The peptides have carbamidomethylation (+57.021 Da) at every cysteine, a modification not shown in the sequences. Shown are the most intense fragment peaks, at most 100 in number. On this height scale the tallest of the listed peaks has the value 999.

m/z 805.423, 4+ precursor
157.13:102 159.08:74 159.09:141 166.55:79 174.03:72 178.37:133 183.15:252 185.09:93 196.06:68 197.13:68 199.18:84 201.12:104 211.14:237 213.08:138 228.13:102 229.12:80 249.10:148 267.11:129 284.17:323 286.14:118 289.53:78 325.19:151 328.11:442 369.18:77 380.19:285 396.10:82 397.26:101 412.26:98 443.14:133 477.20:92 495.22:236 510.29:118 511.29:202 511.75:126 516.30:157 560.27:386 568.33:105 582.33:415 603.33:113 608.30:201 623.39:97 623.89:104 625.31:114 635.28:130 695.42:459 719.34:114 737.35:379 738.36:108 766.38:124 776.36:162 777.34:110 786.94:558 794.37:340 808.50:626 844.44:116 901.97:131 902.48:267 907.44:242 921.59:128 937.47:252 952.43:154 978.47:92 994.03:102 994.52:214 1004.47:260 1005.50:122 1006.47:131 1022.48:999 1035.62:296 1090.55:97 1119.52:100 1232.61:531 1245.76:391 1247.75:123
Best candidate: EHIDLEGLDPLLADDPDDPLNIIIANIHK (very strong)
PTMs: none
Elemental formula: C143H228N36O48
Monoisotopic mass: 3217.6507 Da
Intensity explained: 80%
Bond coverage: 23 of 28
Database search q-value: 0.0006
Cleavage: one end was not made by the enzyme
Residues whose order the peaks leave open: E1-H2, P16-D18, P19-L20, H28-K29
Interpreted peaks:
1022.48	b9+
808.50	y7+
786.94	y14++
1232.61	b11+
695.42	y6+
328.11	DDP internal
582.33	y5+
1245.76	y11+
560.27	b10++
737.35	b6+
794.37	b7+
284.17	y2+
1035.62	y9+
380.19	b3+
1004.47	b9-H2O+
937.47	y17++
183.15	PL-CO internal
907.44	b8+
211.14	PL internal
495.22	b4+
994.52	y18++ iso1
511.29	y4+
608.30	b5+
776.36	b7-H2O+
325.19	PLN internal
249.10	b2-H2O+
213.08	DP internal
901.97	y16++
267.11	b2+
921.59	y8+
511.75	b9++
766.38	b14++
510.29	PLLAD internal
286.14	GLD internal
844.44	y15++
625.31	y17+++
719.34	b6-H2O+
201.12	ID-CO internal
623.89	y11++ iso1
228.13	LN internal
994.03	y18++
397.26	y3+
1119.52	b10+
412.26	IIAN internal
623.39	y11++
185.09	DP-CO internal
477.20	b4-H2O+
229.12	ID internal
369.18	b6++

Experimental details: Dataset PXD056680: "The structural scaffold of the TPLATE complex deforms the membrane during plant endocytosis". The origin of the sample is Arabidopsis thaliana. Protein cleavage by trypsin.